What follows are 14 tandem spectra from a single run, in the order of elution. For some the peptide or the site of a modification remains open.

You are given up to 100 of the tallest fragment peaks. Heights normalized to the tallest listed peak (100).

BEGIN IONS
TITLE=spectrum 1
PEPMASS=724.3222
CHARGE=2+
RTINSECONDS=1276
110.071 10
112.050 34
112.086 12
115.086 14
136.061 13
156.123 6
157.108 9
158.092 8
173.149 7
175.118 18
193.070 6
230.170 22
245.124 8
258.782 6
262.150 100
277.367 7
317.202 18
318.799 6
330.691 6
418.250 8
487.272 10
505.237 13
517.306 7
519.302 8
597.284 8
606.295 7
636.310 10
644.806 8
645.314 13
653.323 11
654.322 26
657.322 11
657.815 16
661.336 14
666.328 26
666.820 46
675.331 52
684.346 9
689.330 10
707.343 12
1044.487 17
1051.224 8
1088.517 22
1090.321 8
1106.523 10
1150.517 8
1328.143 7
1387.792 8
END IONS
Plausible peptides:
1. [TMT6plex]-STSS[Phospho]DRQDSR - possible
2. [TMT6plex]-STS[Phospho]SDRQDSR - unlikely
Same sequence; the site is what is uncertain.
Interpreted peaks under the best match: 175.118 y1 +R, 262.150 y2 +S, 505.237 y4 +QD, 661.336 y5 +R, 317.202 b1 +[TMT6plex]-S, 418.250 b2 +T, 157.108 y1-H2O, 158.092 y1-NH3, 245.124 y2-NH3, 487.272 b3-H2O, 689.330 b5-H3PO4, 1088.517 b8-H3PO4, 675.331 precursor-H3PO4²⁺, 112.086 Imm-R-NH3, 230.170 intact tag

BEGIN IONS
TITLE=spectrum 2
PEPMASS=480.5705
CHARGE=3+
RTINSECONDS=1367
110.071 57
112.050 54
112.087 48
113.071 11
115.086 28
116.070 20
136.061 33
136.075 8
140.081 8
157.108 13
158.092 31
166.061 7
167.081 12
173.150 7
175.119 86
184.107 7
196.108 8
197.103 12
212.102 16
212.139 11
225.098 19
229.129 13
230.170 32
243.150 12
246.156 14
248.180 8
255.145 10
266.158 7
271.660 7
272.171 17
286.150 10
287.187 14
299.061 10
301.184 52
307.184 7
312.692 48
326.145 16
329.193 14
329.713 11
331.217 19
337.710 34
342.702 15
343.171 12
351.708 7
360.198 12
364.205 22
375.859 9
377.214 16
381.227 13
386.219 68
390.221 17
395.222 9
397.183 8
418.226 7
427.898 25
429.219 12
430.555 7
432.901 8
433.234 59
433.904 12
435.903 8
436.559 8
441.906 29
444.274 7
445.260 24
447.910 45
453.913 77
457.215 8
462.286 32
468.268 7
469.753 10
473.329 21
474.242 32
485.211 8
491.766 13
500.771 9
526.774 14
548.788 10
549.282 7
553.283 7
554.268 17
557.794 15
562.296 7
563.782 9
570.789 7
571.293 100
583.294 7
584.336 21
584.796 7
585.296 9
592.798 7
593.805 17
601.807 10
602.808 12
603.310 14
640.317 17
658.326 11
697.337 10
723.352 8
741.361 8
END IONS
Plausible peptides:
1. [TMT6plex]-TNRTS[Phospho]PNNAR - likely
2. [TMT6plex]-TNRT[Phospho]SPNNAR - unlikely
Same sequence; the site is what is uncertain.
Interpreted peaks under the best match: 175.119 y1 +R, 246.156 y2 +A, 360.198 y3 +N, 474.242 y4 +N, 571.293 y5 +P, 286.150 y5²⁺, 331.217 b1 +[TMT6plex]-T, 445.260 b2 +N, 301.184 b3²⁺ +R, 351.708 b4²⁺ +T, 157.108 y1-H2O, 158.092 y1-NH3, 229.129 y2-NH3, 343.171 y3-NH3, 457.215 y4-NH3, 554.268 y5-NH3, 640.317 y6-H3PO4, 741.361 y7-H3PO4, 584.336 b3-NH3, 342.702 b4-H2O²⁺, 386.219 b5-H3PO4²⁺, 491.766 b7-H3PO4²⁺, 548.788 b8-H3PO4²⁺, 447.910 precursor-H3PO4³⁺, 326.145 int. PNN, 397.183 int. PNNA, 112.087 Imm-R-NH3, 230.170 intact tag

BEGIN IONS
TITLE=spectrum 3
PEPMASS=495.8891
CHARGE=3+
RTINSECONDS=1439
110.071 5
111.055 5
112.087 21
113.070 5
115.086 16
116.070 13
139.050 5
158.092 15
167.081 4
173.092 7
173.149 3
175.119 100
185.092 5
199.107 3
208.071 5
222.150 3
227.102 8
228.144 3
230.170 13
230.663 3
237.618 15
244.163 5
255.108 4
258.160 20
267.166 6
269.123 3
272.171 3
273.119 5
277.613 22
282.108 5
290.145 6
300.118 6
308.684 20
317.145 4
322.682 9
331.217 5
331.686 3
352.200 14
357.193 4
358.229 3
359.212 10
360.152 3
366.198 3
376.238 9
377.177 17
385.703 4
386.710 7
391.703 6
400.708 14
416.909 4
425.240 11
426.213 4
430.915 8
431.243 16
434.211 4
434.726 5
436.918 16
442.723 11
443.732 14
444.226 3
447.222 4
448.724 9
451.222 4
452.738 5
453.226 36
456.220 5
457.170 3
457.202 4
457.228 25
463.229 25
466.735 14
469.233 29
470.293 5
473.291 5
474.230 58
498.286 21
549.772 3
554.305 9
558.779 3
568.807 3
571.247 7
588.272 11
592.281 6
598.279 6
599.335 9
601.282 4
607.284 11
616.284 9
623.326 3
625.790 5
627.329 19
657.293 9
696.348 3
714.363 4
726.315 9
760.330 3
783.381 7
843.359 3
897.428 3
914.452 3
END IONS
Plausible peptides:
1. [TMT6plex]-ERESS[Phospho]NPSDR - probable
2. [TMT6plex]-ERES[Phospho]SNPSDR - unlikely
Same sequence; the site is what is uncertain.
Interpreted peaks under the best match: 175.119 y1 +R, 290.145 y2 +D, 377.177 y3 +S, 474.230 y4 +P, 237.618 y4²⁺, 588.272 y5 +N, 359.212 b1 +[TMT6plex]-E, 258.160 b2²⁺ +R, 322.682 b3²⁺ +E, 366.198 b4²⁺ +S, 158.092 y1-NH3, 273.119 y2-NH3, 360.152 y3-NH3, 456.220 y4-H2O, 457.202 y4-NH3, 571.247 y5-NH3, 657.293 y6-H3PO4, 498.286 b2-NH3, 627.329 b3-NH3, 714.363 b4-NH3, 357.193 b4-H2O²⁺, 400.708 b5-H3PO4²⁺, 914.452 b6-H3PO4, 549.772 b8-H3PO4²⁺, 607.284 b9-H3PO4²⁺, 331.217 a1, 463.229 precursor-H3PO4³⁺, 167.081 int. PS-H2O, 185.092 int. PS, 282.108 int. PSD-H2O, 300.118 int. PSD, 112.087 Imm-R-NH3, 230.170 intact tag

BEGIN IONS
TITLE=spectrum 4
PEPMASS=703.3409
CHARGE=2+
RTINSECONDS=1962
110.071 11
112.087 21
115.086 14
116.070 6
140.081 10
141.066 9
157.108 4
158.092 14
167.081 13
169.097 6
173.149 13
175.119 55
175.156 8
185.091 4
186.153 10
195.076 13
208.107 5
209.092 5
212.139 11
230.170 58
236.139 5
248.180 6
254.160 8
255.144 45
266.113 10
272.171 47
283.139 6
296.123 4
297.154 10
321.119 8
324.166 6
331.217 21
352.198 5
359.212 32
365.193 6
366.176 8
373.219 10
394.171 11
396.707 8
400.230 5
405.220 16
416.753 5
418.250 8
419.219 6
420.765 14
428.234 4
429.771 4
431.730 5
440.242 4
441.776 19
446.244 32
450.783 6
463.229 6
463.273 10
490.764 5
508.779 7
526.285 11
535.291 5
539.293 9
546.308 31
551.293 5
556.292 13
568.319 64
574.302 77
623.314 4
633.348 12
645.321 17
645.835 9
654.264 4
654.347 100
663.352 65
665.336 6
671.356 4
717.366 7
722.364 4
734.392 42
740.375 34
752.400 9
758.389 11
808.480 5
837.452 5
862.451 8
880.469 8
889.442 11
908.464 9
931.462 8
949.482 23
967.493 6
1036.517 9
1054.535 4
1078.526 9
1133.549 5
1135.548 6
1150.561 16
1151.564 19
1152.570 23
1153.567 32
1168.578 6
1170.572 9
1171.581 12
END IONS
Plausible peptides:
1. [TMT6plex]-ESQPS[Phospho]PAQPR - confident
Interpreted peaks: 175.119 y1 +R, 272.171 y2 +P, 400.230 y3 +Q, 568.319 y5 +PA, 359.212 b1 +[TMT6plex]-E, 446.244 b2 +S, 574.302 b3 +Q, 671.356 b4 +P, 157.108 y1-H2O, 158.092 y1-NH3, 254.160 y2-H2O, 255.144 y2-NH3, 551.293 y5-NH3, 734.392 y7-H3PO4, 862.451 y8-H3PO4, 431.730 y8-H3PO4²⁺, 949.482 y9-H3PO4, 428.234 b2-H2O, 556.292 b3-H2O, 740.375 b5-H3PO4, 908.464 b7-H3PO4, 1036.517 b8-H3PO4, 331.217 a1, 418.250 a2, 546.308 a3, 654.347 precursor-H3PO4²⁺, 169.097 int. PA, 297.154 int. PAQ, 112.087 Imm-R-NH3, 230.170 intact tag

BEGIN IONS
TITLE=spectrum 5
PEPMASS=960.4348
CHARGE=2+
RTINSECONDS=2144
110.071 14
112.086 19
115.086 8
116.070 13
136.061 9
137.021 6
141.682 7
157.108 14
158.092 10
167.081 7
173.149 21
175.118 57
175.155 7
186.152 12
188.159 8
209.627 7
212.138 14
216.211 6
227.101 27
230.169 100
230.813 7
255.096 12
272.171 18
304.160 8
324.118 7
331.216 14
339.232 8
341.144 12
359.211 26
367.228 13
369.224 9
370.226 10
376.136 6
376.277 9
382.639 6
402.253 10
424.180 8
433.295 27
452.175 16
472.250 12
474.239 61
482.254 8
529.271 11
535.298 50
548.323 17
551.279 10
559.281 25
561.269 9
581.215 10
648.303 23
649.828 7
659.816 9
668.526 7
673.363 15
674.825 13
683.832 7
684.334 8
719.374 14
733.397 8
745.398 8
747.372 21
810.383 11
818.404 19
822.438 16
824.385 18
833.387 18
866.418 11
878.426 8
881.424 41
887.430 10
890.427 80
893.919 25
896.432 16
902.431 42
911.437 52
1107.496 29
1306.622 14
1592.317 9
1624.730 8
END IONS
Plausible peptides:
1. [TMT6plex]-EDSSVASSDRSS[Phospho]VER - likely
2. [TMT6plex]-EDSSVASSDRS[Phospho]SVER - unlikely
Same sequence; the site is what is uncertain.
Interpreted peaks under the best match: 175.118 y1 +R, 304.160 y2 +E, 359.211 b1 +[TMT6plex]-E, 474.239 b2 +D, 561.269 b3 +S, 648.303 b4 +S, 747.372 b5 +V, 818.404 b6 +A, 1107.496 b9 +SSD, 157.108 y1-H2O, 158.092 y1-NH3, 472.250 y4-H3PO4, 559.281 y5-H3PO4, 674.825 y13-H3PO4²⁺, 887.430 b7-H2O, 824.385 b14-H3PO4²⁺, 331.216 a1, 719.374 a5, 911.437 precursor-H3PO4²⁺, 112.086 Imm-R-NH3, 230.169 intact tag

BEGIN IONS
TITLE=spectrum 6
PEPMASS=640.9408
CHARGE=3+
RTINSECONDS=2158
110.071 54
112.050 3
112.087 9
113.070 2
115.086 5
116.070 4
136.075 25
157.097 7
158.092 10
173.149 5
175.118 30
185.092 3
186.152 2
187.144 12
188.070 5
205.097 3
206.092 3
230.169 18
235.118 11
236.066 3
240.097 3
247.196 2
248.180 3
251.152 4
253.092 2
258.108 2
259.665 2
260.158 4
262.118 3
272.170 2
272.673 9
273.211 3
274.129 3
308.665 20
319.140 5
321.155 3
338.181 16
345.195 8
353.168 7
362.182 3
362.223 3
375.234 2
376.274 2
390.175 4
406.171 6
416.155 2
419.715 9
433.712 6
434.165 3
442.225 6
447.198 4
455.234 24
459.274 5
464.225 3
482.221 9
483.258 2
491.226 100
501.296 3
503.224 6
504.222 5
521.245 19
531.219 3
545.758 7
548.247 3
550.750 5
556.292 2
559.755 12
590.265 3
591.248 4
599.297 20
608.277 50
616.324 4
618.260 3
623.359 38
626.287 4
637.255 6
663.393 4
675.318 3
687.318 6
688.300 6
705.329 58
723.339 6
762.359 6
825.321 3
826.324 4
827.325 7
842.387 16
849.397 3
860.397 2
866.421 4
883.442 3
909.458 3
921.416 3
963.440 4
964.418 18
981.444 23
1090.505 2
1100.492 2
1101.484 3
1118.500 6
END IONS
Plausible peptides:
1. [TMT6plex]-DRDYSDHPSGGS[Phospho]YR - confident
Interpreted peaks: 175.118 y1 +R, 338.181 y2 +Y, 253.092 y3²⁺ +S[Phospho], 345.195 b1 +[TMT6plex]-D, 501.296 b2 +R, 251.152 b2²⁺, 616.324 b3 +D, 308.665 b3²⁺, 866.421 b5 +YS, 433.712 b5²⁺, 981.444 b6 +D, 491.226 b6²⁺, 1118.500 b7 +H, 559.755 b7²⁺, 608.277 b8²⁺ +P, 158.092 y1-NH3, 321.155 y2-NH3, 464.225 y4-H3PO4, 521.245 y5-H3PO4, 705.329 y7-H3PO4, 353.168 y7-H3PO4²⁺, 842.387 y8-H3PO4, 599.297 b3-NH3, 762.359 b4-NH3, 849.397 b5-NH3, 963.440 b6-H2O, 964.418 b6-NH3, 482.221 b6-H2O²⁺, 1100.492 b7-H2O, 1101.484 b7-NH3, 550.750 b7-H2O²⁺, 1090.505 a7, 157.097 int. PS-CO, 185.092 int. PS, 235.118 int. HP, 110.071 Imm-H, 112.087 Imm-R-NH3, 136.075 Imm-Y, 230.169 intact tag

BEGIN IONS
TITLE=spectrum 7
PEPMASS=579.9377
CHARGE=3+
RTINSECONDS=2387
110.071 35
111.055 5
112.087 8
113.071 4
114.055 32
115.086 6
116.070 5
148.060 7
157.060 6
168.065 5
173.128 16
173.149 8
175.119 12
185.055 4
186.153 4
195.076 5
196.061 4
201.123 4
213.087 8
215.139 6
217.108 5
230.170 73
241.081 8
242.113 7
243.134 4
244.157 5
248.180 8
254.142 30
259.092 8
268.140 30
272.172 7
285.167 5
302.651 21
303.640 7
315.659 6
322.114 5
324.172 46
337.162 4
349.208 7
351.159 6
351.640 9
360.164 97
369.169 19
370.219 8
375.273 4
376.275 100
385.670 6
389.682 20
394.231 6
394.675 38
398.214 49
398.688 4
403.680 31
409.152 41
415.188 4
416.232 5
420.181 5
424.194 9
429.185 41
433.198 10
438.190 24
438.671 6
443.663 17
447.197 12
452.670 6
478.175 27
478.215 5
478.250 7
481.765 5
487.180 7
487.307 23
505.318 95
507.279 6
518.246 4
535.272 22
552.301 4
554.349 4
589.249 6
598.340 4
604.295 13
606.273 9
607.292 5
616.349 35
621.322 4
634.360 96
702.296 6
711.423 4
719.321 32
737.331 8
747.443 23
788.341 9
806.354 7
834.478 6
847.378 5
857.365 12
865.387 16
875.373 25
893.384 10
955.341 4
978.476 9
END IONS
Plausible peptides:
1. [Acetyl]-AQRHS[Phospho]DSSLEEK[TMT6plex] - confident
Interpreted peaks: 376.275 y1 +K[TMT6plex], 505.318 y2 +E, 634.360 y3 +E, 747.443 y4 +L, 834.478 y5 +S, 114.055 b1 +[Acetyl]-A, 242.113 b2 +Q, 398.214 b3 +R, 535.272 b4 +H, 268.140 b4²⁺, 351.640 b5²⁺ +S[Phospho], 409.152 b6²⁺ +D, 452.670 b7²⁺ +S, 487.307 y2-H2O, 244.157 y2-H2O²⁺, 616.349 y3-H2O, 518.246 b4-NH3, 604.295 b5-H3PO4, 302.651 b5-H3PO4²⁺, 719.321 b6-H3PO4, 360.164 b6-H3PO4²⁺, 806.354 b7-H3PO4, 403.680 b7-H3PO4²⁺, 443.663 b7-H2O²⁺, 893.384 b8-H3PO4, 447.197 b8-H3PO4²⁺, 487.180 b8-H2O²⁺, 370.219 a3, 507.279 a4, 173.128 int. SL-CO, 201.123 int. SL, 215.139 int. LE-CO, 241.081 int. EE-H2O, 243.134 int. LE, 259.092 int. EE, 285.167 int. QR, 110.071 Imm-H, 112.087 Imm-R-NH3, 230.170 intact tag

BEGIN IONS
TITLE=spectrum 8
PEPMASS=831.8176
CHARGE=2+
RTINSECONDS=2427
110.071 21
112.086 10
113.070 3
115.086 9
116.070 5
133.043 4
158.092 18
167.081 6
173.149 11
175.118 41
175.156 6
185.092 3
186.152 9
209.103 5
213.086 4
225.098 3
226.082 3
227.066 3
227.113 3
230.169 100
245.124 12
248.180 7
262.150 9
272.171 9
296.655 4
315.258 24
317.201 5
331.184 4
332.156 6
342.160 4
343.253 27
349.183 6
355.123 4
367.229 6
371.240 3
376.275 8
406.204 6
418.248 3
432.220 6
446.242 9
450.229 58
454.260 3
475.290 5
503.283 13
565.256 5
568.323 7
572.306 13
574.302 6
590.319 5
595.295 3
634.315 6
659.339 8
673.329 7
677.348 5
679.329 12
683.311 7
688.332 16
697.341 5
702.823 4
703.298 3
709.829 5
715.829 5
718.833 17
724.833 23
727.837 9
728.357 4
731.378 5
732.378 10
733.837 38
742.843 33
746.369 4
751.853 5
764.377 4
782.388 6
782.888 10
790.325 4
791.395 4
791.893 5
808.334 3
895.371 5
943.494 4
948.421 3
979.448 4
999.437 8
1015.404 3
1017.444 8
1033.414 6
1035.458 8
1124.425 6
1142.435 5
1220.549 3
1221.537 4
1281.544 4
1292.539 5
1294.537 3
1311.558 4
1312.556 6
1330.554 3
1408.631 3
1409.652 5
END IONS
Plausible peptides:
1. [TMT6plex]-LC[Carbamidomethyl]S[Phospho]SSSS[Phospho]DTSSR - unlikely
2. [TMT6plex]-LC[Carbamidomethyl]S[Phospho]SSS[Phospho]SDTSSR - unlikely
3. [TMT6plex]-LC[Carbamidomethyl]SSSS[Phospho]S[Phospho]DTSSR - unlikely
Same sequence; the site is what is uncertain.
Interpreted peaks under the best match: 175.118 y1 +R, 262.150 y2 +S, 349.183 y3 +S, 450.229 y4 +T, 565.256 y5 +D, 343.253 b1 +[TMT6plex]-L, 503.283 b2 +C[Carbamidomethyl], 158.092 y1-NH3, 245.124 y2-NH3, 332.156 y3-NH3, 432.220 y4-H2O, 808.334 y8-H3PO4, 895.371 y9-H3PO4, 572.306 b3-H3PO4, 659.339 b4-H3PO4, 746.369 b5-H3PO4, 315.258 a1, 475.290 a2, 112.086 Imm-R-NH3, 133.043 Imm-C(cam), 230.169 intact tag

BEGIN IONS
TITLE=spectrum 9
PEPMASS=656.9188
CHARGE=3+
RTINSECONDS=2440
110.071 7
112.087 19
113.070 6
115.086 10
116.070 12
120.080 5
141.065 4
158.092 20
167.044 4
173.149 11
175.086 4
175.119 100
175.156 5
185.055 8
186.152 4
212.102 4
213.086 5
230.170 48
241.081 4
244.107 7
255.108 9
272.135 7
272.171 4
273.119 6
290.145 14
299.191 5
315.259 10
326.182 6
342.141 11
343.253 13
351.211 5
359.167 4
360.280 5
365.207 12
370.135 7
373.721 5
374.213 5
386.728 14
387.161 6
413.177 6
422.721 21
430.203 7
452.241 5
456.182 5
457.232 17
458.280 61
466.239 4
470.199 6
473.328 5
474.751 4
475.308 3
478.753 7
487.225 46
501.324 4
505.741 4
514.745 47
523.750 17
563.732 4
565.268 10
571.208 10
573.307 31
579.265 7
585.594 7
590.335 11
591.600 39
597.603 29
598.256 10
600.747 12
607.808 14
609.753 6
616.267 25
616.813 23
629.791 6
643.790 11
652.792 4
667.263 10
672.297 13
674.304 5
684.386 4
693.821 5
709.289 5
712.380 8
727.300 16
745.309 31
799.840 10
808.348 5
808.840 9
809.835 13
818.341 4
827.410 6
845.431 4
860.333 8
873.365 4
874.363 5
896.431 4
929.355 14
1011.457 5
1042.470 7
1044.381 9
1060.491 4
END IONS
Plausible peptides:
1. [TMT6plex]-IDDRDS[Phospho]DEEGAS[Phospho]DR - confident
Interpreted peaks: 175.119 y1 +R, 290.145 y2 +D, 343.253 b1 +[TMT6plex]-I, 458.280 b2 +D, 573.307 b3 +D, 365.207 b4²⁺ +R, 422.721 b5²⁺ +D, 563.732 b7²⁺ +S[Phospho]D, 158.092 y1-NH3, 272.135 y2-H2O, 273.119 y2-NH3, 359.167 y3-H3PO4, 430.203 y4-H3PO4, 487.225 y5-H3PO4, 616.267 y6-H3PO4, 745.309 y7-H3PO4, 860.333 y8-H3PO4, 712.380 b4-NH3, 827.410 b5-NH3, 457.232 b6-H3PO4²⁺, 514.745 b7-H3PO4²⁺, 579.265 b8-H3PO4²⁺, 643.790 b9-H3PO4²⁺, 672.297 b10-H3PO4²⁺, 315.259 a1, 387.161 int. DDR, 112.087 Imm-R-NH3, 230.170 intact tag

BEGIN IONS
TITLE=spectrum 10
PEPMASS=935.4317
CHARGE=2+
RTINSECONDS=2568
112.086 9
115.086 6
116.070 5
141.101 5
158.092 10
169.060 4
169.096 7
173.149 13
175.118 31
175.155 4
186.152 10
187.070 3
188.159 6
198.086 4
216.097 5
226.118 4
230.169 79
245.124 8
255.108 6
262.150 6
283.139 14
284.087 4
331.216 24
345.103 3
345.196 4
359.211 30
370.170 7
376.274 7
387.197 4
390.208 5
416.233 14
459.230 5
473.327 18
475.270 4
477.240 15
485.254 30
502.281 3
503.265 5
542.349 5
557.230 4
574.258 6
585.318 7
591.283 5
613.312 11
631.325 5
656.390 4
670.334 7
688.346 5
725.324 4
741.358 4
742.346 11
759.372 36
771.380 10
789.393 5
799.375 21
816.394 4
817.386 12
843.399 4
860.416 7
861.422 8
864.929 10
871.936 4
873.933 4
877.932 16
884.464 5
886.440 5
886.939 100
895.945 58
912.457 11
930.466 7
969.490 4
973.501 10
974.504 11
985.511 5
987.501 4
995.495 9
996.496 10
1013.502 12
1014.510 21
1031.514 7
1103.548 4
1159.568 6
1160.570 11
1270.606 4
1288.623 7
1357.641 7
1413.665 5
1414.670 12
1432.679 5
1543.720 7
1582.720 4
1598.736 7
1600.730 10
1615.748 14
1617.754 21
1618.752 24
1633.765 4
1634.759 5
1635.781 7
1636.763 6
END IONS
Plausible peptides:
1. [TMT6plex]-EGS[Phospho]QGELTPANSQSR - likely
2. [TMT6plex]-EGSQGELT[Phospho]PANSQSR - unlikely
Same sequence; the site is what is uncertain.
Interpreted peaks under the best match: 175.118 y1 +R, 262.150 y2 +S, 390.208 y3 +Q, 477.240 y4 +S, 591.283 y5 +N, 759.372 y7 +PA, 860.416 y8 +T, 973.501 y9 +L, 1159.568 y11 +GE, 359.211 b1 +[TMT6plex]-E, 416.233 b2 +G, 158.092 y1-NH3, 245.124 y2-NH3, 459.230 y4-H2O, 574.258 y5-NH3, 741.358 y7-H2O, 742.346 y7-NH3, 843.399 y8-NH3, 1270.606 y12-NH3, 1413.665 y14-H3PO4, 485.254 b3-H3PO4, 613.312 b4-H3PO4, 670.334 b5-H3PO4, 799.375 b6-H3PO4, 912.457 b7-H3PO4, 1013.502 b8-H3PO4, 331.216 a1, 886.440 precursor-H3PO4²⁺, 283.139 int. PAN, 370.170 int. PANS, 112.086 Imm-R-NH3, 230.169 intact tag, 974.504 y9+i

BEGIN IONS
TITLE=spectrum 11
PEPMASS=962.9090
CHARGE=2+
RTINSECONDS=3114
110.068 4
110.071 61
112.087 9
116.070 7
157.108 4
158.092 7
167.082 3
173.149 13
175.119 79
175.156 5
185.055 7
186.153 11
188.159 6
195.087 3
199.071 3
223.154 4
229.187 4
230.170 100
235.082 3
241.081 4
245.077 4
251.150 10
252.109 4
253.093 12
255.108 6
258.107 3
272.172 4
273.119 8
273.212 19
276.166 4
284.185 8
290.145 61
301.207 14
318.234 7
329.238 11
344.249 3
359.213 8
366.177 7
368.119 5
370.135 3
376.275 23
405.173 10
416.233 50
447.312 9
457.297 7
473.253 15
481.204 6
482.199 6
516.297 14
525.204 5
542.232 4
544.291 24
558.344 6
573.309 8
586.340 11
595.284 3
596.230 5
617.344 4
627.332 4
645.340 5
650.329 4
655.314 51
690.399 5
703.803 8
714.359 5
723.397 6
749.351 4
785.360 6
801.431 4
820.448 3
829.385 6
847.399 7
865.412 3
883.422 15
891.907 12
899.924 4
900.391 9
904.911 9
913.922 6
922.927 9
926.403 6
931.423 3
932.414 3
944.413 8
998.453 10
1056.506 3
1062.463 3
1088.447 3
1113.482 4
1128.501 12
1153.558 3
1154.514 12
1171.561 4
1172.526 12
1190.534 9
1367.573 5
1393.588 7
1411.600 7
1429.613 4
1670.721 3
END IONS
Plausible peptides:
1. [TMT6plex]-ADGATS[Phospho]DDLDLHDDR - confident
Interpreted peaks: 175.119 y1 +R, 290.145 y2 +D, 405.173 y3 +D, 542.232 y4 +H, 655.314 y5 +L, 883.422 y7 +LD, 998.453 y8 +D, 1113.482 y9 +D, 301.207 b1 +[TMT6plex]-A, 416.233 b2 +D, 473.253 b3 +G, 544.291 b4 +A, 645.340 b5 +T, 157.108 y1-H2O, 158.092 y1-NH3, 273.119 y2-NH3, 525.204 y4-NH3, 865.412 y7-H2O, 1411.600 y13-H3PO4, 627.332 b5-H2O, 714.359 b6-H3PO4, 829.385 b7-H3PO4, 944.413 b8-H3PO4, 1172.526 b10-H3PO4, 273.212 a1, 516.297 a4, 617.344 a5, 913.922 precursor-H3PO4²⁺, 223.154 int. LH-CO, 251.150 int. LH, 253.093 int. HD, 366.177 int. DLH, 368.119 int. HDD, 481.204 int. DLHD, 110.071 Imm-H, 112.087 Imm-R-NH3, 230.170 intact tag

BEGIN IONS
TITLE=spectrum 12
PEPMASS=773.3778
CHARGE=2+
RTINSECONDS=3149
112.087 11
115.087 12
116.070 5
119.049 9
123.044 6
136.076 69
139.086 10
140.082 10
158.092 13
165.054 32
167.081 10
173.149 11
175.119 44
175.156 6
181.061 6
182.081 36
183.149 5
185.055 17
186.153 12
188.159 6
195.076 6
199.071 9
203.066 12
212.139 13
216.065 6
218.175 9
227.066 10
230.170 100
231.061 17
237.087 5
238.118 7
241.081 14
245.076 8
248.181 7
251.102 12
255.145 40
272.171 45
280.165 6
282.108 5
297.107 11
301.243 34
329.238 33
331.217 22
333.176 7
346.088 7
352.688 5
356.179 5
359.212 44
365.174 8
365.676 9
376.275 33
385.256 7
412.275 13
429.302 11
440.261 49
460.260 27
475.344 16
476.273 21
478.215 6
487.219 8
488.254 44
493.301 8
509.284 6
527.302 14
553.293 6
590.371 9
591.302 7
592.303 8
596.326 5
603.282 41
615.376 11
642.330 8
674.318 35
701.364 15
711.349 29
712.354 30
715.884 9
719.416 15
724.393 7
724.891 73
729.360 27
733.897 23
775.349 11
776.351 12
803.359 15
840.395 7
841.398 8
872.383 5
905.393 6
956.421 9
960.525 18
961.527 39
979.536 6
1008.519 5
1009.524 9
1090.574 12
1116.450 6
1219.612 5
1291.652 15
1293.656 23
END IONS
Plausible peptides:
1. [TMT6plex]-EEPGSPLS[Phospho]PAPR - likely
2. [TMT6plex]-EEPGS[Phospho]PLSPAPR - unlikely
Same sequence; the site is what is uncertain.
Interpreted peaks under the best match: 175.119 y1 +R, 272.171 y2 +P, 440.261 y4 +PA, 359.212 b1 +[TMT6plex]-E, 488.254 b2 +E, 642.330 b4 +PG, 729.360 b5 +S, 158.092 y1-NH3, 255.145 y2-NH3, 509.284 y5-H3PO4, 719.416 y7-H3PO4, 960.525 y10-H3PO4, 711.349 b5-H2O, 1008.519 b8-H3PO4, 331.217 a1, 460.260 a2, 701.364 a5, 724.393 precursor-H3PO4²⁺, 112.087 Imm-R-NH3, 230.170 intact tag

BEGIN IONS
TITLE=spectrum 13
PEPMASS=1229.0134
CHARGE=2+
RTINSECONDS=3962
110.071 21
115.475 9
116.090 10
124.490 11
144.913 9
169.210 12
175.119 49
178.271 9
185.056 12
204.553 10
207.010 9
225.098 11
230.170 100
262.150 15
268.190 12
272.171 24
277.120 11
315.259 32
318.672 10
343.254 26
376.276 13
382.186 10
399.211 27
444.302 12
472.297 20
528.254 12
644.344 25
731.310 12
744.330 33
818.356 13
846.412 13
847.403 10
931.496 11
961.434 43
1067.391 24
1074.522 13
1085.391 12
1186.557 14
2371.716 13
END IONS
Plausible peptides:
1. [TMT6plex]-LEGDSDDLLEDS[Phospho]DSEEHSR - confident
Interpreted peaks: 175.119 y1 +R, 262.150 y2 +S, 399.211 y3 +H, 528.254 y4 +E, 744.330 y6 +SE, 343.254 b1 +[TMT6plex]-L, 472.297 b2 +E, 644.344 b4 +GD, 846.412 b6 +SD, 961.434 b7 +D, 1074.522 b8 +L, 382.186 y3-NH3, 315.259 a1, 444.302 a2, 225.098 int. HS, 110.071 Imm-H, 230.170 intact tag

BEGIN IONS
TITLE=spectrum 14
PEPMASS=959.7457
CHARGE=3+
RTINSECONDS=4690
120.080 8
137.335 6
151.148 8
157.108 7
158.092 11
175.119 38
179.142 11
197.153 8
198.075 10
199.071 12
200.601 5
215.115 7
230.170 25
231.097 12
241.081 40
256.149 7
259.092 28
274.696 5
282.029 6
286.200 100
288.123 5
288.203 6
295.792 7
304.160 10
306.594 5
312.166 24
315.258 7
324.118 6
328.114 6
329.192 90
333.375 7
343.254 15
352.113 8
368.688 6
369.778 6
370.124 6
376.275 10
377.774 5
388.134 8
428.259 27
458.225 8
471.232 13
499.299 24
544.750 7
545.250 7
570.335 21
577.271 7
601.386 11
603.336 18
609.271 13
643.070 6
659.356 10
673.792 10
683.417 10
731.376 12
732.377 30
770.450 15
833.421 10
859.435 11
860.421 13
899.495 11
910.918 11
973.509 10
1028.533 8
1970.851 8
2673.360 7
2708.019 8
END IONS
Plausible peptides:
1. [TMT6plex]-IMEETS[Phospho]GM[Oxidation]EEEEEEESIAAVPGR - probable
2. [TMT6plex]-IMEET[Phospho]SGM[Oxidation]EEEEEEESIAAVPGR - unlikely
Same sequence; the site is what is uncertain.
Interpreted peaks under the best match: 175.119 y1 +R, 329.192 y3 +PG, 428.259 y4 +V, 499.299 y5 +A, 570.335 y6 +A, 683.417 y7 +I, 770.450 y8 +S, 899.495 y9 +E, 1028.533 y10 +E, 343.254 b1 +[TMT6plex]-I, 603.336 b3 +ME, 732.377 b4 +E, 833.421 b5 +T, 157.108 y1-H2O, 158.092 y1-NH3, 215.115 y2-NH3, 312.166 y3-NH3, 315.258 a1, 370.124 int. EEE-H2O, 388.134 int. EEE, 230.170 intact tag

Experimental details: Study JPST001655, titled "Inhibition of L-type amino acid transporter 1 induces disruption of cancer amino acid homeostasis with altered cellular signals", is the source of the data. Sample: Homo sapiens. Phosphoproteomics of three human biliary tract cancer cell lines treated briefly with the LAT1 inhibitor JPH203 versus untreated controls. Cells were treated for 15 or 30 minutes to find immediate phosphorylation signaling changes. Sample conditions: material: biliary tract cancer cells; strain: KKU-100; time: 15 min; extract: Fe(III)-IMAC phosphopeptide enrichment. The enzyme used for digestion was trypsin. Mass spectrometer used: Q Exactive.